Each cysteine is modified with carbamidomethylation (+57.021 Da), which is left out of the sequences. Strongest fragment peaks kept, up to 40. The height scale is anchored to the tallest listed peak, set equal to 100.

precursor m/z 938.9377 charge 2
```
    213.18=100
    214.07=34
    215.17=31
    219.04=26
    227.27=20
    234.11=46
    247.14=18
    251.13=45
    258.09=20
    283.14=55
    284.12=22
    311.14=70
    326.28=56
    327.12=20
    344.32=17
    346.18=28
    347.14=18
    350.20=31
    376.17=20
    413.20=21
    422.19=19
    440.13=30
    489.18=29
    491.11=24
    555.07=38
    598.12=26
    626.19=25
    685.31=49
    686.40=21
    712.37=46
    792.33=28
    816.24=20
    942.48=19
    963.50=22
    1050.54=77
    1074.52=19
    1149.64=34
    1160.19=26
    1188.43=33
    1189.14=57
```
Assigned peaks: y2 (234.11) | a2 (283.14) | b2 (311.14) | b3-H2O (422.19) | b3 (440.13) | b4 (555.07) | a5 (598.12) | b5 (626.19) | y6 (712.37)
Candidate: M[Oxidation]YEDAPDDIVHDLLSK (90%)
Modifications: oxidation on M1
Monoisotopic mass: 1875.8560 Da
Backbone bonds with an ion: 6 of 15
Species: Bacillus subtilis
Precursor neutral mass: 1875.861 Da

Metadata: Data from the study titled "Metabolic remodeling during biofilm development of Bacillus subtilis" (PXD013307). Sample: Bacillus subtilis subsp. subtilis NCIB 3610 = ATCC 6051 = DSM 10. Conditions of this sample: strain: NCIB 3610; material: pellicle biofilm cells; time: 32 h. The protein sample was treated with trypsin for digestion. Fragmentation used: HCD. The fragment scans are low resolution (about ±0.5 m/z).